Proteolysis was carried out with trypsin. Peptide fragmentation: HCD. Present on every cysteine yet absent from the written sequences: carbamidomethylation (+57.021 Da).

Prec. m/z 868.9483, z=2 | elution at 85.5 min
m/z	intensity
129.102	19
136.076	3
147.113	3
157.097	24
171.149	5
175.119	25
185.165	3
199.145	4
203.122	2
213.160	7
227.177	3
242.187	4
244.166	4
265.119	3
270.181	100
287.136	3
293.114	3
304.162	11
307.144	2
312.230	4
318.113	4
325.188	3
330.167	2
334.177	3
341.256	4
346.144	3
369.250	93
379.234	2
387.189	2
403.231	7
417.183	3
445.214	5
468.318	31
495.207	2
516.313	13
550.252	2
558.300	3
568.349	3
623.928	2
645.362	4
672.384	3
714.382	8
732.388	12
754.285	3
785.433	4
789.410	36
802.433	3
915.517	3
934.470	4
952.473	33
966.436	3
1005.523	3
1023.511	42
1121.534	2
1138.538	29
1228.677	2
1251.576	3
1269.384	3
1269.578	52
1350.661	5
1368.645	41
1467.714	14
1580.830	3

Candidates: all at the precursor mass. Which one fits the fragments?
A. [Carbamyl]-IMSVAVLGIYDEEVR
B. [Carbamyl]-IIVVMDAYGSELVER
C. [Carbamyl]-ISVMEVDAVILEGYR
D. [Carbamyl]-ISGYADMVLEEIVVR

The answer is [Carbamyl]-IIVVMDAYGSELVER, option B.

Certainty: firm, 99%
Peak assignments: y1 +R = 175.12, y2 +E = 304.16, y3 +V = 403.23, y4 +L = 516.31, y5 +E = 645.36, y6 +S = 732.39, y7 +G = 789.41, y8 +Y = 952.47, y9 +A = 1023.51, y10 +D = 1138.54, y11 +M = 1269.58, y12 +V = 1368.65, y13 +V = 1467.71, b1 +[Carbamyl]-I = 157.10, b2 +I = 270.18, b3 +V = 369.25, b4 +V = 468.32, b6 +MD = 714.38, y2-17 = 287.14, y8-18 = 934.47, y11-18 = 1251.58, a1 = 129.10, a2 = 242.19, a3 = 341.26, internal-VV-28 = 171.15, internal-IV-28 = 185.17, internal-VV = 199.15, internal-IV = 213.16, internal-IVV = 312.23, internal-MDA = 318.11, internal-SEL = 330.17, internal-VMD = 346.14, internal-GSEL = 387.19, internal-VMDA = 417.18, internal-VVMD = 445.21, immonium Y = 136.08